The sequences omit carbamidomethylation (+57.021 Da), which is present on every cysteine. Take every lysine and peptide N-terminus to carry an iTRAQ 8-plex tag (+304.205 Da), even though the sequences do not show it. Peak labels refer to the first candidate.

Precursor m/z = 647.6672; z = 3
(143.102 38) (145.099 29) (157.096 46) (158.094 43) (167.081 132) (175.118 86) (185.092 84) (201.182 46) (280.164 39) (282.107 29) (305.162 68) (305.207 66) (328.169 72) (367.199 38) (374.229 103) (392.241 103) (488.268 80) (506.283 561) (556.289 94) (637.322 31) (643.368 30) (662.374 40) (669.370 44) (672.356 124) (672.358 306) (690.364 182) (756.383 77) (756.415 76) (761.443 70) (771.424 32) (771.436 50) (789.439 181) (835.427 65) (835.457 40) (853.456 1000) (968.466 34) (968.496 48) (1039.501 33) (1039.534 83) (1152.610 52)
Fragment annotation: 175.118 y1 +R, 556.289 y4 +SFF, 669.370 y5 +L, 756.415 y6 +S, 853.456 y7 +P, 968.496 y8 +D, 1039.534 y9 +A, 1152.610 y10 +L, 392.241 b1 +S, 506.283 b2 +N, 690.364 b4 +PS, 789.439 b5 +V, 158.094 y1-NH3, 305.162 y2-NH3, 835.457 y7-H2O, 488.268 b2-H2O, 672.358 b4-H2O, 771.436 b5-H2O, 662.374 a4, 761.443 a5, 157.096 internal PS-CO, 167.081 internal PS-H2O, 185.092 internal PS, 305.207 intact tag
Putative IDs:
- SNPSVLADPSLSFFR	0.99
Molecular formula: C81[13C]7H137N22[15N]O26; Error: -26.4 ppm; Share of listed intensity explained: 81%; Backbone bonds with an ion: 11 of 14; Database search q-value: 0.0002; Measured neutral mass: 1939.980 Da

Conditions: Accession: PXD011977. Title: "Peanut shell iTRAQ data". This one is from Arachis hypogaea. The sample: run type: fraction series; material: shell; extract: high-pH reversed-phase peptide fraction; itraq channels: mixed treatment conditions. The proteins underwent trypsin digestion. The instrument was TripleTOF 5600.